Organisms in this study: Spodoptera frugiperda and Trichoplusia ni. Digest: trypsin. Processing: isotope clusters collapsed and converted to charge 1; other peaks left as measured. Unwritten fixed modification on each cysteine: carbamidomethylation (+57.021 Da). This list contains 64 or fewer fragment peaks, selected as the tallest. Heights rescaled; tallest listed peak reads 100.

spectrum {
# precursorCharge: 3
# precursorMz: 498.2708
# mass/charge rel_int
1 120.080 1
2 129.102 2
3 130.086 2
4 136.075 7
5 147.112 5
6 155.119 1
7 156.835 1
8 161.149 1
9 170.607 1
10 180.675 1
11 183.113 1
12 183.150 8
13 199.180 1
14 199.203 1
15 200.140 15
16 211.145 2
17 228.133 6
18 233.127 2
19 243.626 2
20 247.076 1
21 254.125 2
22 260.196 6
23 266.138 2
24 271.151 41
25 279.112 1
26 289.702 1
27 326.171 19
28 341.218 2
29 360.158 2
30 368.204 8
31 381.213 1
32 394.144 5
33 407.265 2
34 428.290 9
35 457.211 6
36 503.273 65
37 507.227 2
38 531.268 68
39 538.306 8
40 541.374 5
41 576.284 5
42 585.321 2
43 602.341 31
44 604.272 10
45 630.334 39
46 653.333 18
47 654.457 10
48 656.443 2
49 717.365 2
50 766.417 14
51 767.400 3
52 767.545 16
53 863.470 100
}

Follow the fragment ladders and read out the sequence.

Precursor at m/z 498.2708 and 3+, hence neutral mass 1491.791 Da.

In the y series, reading runs from the C-terminus and begins at water plus a proton (19.018):
y1 147.112: +128.094 = K
y2 260.196: +113.084 = L/I
y3 407.265: +147.069 = F
y4 538.306: +131.041 = M
y5 653.333: +115.027 = D
y6 766.417: +113.084 = L/I
y7 863.470: +97.053 = P
From the last y ion to the whole peptide (MH+): 629.33 = a gap that this step does not resolve

Take a proton (1.007) as the start and read the b series from the N-terminus:
b2 271.151: +270.144 = maybe N + R; order not shown
b3 368.204: +97.053 = P
b4 531.268: +163.064 = Y
b5 630.334: +99.066 = V

Reading, N- to C-terminus: [gap 270.144]PYVPLDMFLK (unresolved stretches are given as masses). Any L could be I.

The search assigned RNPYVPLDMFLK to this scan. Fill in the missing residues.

- RN: calculated 270.144, observed 270.144
Calculated mass 1491.791 Da; observed 1491.791 Da.

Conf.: confident
Labelled peaks: {"y1": 147.112, "y2": 260.196, "y3": 407.265, "y4": 538.306, "y5": 653.333, "y6": 766.417, "y7": 863.470, "b2": 271.151, "b3": 368.204, "b4": 531.268, "b4^2": 266.138, "b5": 630.334, "y1-H2O": 129.102, "y1-NH3": 130.086, "b2-NH3": 254.125, "a4": 503.273, "a5": 602.341, "int(PL-CO)": 183.150, "int(PL)": 211.145, "int(DM)": 247.076, "int(PLD)": 326.171, "int(LDM)": 360.158, "int(DMF)": 394.144, "int(PLDM)": 457.211, "int(LDMF)": 507.227, "int(PLDMFL)": 717.365, "imm(F)": 120.080, "imm(Y)": 136.075}